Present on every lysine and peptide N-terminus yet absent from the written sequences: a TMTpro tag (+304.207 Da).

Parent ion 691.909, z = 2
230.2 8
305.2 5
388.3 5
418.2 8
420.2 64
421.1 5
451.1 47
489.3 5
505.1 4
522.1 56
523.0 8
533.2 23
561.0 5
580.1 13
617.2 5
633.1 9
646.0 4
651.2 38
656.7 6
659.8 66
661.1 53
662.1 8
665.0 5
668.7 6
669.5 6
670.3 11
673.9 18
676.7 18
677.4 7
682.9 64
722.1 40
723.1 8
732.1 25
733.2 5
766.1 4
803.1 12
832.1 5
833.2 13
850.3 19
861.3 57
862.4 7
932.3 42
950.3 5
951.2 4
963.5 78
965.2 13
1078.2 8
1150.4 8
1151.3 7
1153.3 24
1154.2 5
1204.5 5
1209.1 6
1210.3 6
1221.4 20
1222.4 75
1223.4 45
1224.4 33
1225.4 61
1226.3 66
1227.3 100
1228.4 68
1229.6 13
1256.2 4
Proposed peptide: DLQAEAK
Confidence: 99%
Modifications: only the fixed ones | Molecular formula: C48[13C]14H105N11[15N]4O19 | Organism: Bacillus phage | Residues whose order the peaks leave open: none
Fragment assignments: 451.1 [y1] | 522.1 [y2] | 651.2 [y3] | 722.1 [y4] | 850.3 [y5] | 963.5 [y6] | 420.2 [b1] | 533.2 [b2] | 661.1 [b3] | 732.1 [b4] | 861.3 [b5] | 932.3 [b6] | 633.1 [a3 or y3-H2O] | 682.9 [prec-H2O^2+] | 421.1 [b1 13C] | 523.0 [y2 13C] | 662.1 [b3 13C] | 723.1 [y4 13C] | 733.2 [b4 13C] | 862.4 [b5 13C]

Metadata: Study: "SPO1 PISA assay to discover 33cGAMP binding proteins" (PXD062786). This one is from Bacillus phage SPO1. The digest was prepared with trypsin. Fragmentation was carried out by CID, with Orbitrap Eclipse as the instrument. Fragment tolerance: 0.5 m/z.